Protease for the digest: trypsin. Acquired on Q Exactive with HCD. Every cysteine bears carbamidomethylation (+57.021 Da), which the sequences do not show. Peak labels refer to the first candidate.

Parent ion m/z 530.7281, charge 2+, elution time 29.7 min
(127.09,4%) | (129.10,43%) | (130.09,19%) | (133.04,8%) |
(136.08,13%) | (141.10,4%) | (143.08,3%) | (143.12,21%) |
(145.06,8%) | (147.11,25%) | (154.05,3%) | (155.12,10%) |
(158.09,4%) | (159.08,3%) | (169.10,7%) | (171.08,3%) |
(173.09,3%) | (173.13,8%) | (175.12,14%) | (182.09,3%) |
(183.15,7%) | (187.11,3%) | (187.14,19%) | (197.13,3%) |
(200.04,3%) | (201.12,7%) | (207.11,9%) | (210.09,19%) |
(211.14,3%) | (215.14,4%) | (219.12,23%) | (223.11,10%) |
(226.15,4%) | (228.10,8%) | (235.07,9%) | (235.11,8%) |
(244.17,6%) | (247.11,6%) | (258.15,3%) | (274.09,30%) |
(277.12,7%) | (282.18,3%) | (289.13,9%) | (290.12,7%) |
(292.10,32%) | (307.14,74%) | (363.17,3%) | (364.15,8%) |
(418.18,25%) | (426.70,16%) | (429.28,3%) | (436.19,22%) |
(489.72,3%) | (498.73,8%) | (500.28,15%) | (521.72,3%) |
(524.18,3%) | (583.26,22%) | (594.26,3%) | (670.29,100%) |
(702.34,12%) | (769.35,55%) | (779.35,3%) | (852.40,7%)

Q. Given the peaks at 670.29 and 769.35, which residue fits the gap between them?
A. With a residue mass of 99.07, valine (V) matches the gap of 99.06.

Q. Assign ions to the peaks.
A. {"y5": 670.29, "y2": 307.14, "y6": 769.35, "y1-H2O": 129.10, "b3": 292.10, "b3-H2O": 274.09, "y1": 147.11, "y3-H2O": 418.18, "int. M(+15.99)V-CO": 219.12, "y4": 583.26, "y3": 436.19, "y1-NH3": 130.09, "int. SF-CO": 207.11, "y2-H2O": 289.13, "int. SM(+15.99)": 235.07, "imm C(cam)": 133.04, "b3-CH4SO": 228.10, "b2": 145.06, "p-CH4SO²⁺": 498.73, "int. SFE": 364.15, "int. SF": 235.11, "int. VS-H2O": 169.10, "y2-NH3": 290.12, "int. FE": 277.12, "int. M(+15.99)V": 247.11, "int. VS": 187.11, "int. SFEC": 524.18, "p-H2O²⁺": 521.72}

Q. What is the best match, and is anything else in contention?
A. GSM(+15.99)VSFECK
Confidence: confident

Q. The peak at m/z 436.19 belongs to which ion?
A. Identity of m/z 436.19: y3 - the last 3 residues (ECK), charge 1+.

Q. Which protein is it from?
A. Neuronal cell adhesion molecule (NRCAM, Q92823), residues 560 to 568.

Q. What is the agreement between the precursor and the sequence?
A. The calculated m/z equals 530.7255; accordingly, the error equals +4.8 ppm.

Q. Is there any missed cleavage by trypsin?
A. Missed sites: 0.